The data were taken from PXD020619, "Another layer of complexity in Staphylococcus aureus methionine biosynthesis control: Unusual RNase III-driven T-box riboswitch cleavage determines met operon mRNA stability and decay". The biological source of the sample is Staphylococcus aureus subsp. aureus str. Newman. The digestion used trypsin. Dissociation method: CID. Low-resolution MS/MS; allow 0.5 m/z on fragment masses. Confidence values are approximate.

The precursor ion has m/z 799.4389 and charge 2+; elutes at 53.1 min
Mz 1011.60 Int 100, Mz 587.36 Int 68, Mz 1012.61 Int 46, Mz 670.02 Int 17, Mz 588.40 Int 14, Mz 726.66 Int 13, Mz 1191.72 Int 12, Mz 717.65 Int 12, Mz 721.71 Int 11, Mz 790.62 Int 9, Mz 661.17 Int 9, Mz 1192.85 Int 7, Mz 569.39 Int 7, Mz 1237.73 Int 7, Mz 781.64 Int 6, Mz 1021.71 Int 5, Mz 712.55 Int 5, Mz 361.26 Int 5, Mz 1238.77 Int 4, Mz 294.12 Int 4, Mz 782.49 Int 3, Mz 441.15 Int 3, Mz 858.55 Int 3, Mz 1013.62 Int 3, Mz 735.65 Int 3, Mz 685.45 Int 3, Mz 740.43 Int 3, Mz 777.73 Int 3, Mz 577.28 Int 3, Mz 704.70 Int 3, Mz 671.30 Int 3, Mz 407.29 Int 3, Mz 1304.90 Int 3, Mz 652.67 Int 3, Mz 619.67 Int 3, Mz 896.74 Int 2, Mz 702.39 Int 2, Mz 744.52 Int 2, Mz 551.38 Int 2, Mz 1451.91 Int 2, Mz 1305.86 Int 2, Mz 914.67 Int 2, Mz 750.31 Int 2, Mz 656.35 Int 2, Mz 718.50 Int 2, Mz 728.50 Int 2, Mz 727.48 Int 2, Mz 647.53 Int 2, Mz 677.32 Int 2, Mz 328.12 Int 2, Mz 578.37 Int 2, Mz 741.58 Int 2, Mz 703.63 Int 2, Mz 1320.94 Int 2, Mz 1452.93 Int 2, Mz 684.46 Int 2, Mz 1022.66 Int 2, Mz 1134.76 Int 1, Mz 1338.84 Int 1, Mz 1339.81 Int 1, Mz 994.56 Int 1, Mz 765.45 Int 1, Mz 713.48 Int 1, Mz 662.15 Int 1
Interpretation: VGHIGLYRDPETLK
P(correct): 0.99
Other possibilities: none
Elemental formula: C72H116N20O21 | Calculated monoisotopic mass: 1596.8624 Da | Explained intensity: 81% | Cleavages seen: 10 of 13 | Protein match: Uracil phosphoribosyltransferase (upp, A6QIV6) | Neutral mass: 1596.863 Da
Peak identities: 361.26 is y3; 587.36 is y5; 702.39 is y6; 858.55 is y7; 1021.71 is y8; 1191.72 is y10; 1304.90 is y11; 721.71 is y12(2+); 294.12 is b3; 407.29 is b4; 577.28 is b6; 740.43 is b7; 1011.60 is b9; 1237.73 is b11; 1338.84 is b12; 670.02 is b12(2+); 1451.91 is b13; 726.66 is b13(2+); 569.39 is y5-H2O; 685.45 is y6-NH3; 994.56 is b9-NH3; 717.65 is b13-H2O(2+); 790.62 is precursor-H2O(2+); 588.40 is y5 iso1; 741.58 is b7 iso1; 1012.61 is b9 iso1; 1022.66 is y8 iso1; 1192.85 is y10 iso1; 1238.77 is b11 iso1; 1305.86 is y11 iso1; 1339.81 is b12 iso1; 1452.93 is b13 iso1